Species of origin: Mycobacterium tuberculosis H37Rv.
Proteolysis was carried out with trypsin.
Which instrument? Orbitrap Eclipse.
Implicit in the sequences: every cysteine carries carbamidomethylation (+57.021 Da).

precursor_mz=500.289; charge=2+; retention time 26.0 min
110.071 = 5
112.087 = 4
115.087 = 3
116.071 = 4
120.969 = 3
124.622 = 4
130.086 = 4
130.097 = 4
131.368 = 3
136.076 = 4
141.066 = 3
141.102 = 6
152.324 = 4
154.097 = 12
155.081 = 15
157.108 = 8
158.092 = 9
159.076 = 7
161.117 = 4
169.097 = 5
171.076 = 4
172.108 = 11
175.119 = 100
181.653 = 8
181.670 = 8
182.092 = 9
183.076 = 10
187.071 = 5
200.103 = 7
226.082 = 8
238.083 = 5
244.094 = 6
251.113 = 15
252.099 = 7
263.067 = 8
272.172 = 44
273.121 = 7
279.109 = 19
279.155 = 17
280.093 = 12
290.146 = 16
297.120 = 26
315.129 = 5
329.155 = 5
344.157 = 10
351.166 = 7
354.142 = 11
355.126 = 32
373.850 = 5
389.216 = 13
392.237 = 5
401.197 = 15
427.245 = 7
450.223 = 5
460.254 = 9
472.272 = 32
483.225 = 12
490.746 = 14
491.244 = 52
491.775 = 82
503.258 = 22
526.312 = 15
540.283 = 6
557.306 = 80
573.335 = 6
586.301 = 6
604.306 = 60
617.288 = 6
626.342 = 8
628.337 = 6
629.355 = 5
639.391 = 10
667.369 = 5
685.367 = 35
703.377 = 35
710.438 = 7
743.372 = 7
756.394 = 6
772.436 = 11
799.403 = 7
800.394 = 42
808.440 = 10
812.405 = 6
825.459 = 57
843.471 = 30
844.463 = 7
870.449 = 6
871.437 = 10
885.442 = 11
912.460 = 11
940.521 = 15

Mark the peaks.
112.09	imm(R-NH3)
157.11	y1-H2O
158.09	y1-NH3
175.12	y1
273.12	y2-NH3
290.15	y2
344.16	y3-NH3
427.25	b4
491.78	p-NH3(2+)
526.31	b5
573.34	y5
639.39	b6
710.44	b7
772.44	y7
808.44	b8-NH3
825.46	b8
843.47	y8

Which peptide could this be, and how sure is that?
{"RAAQVIADR": 0.99}
Likely co-fragmented peptide: QANGAPAVDR, 2+, precursor 499.76. Ions: b2 200.10, y3 389.22, y4 460.25, y5 557.31, y7 685.37, y8 799.40, y9 870.45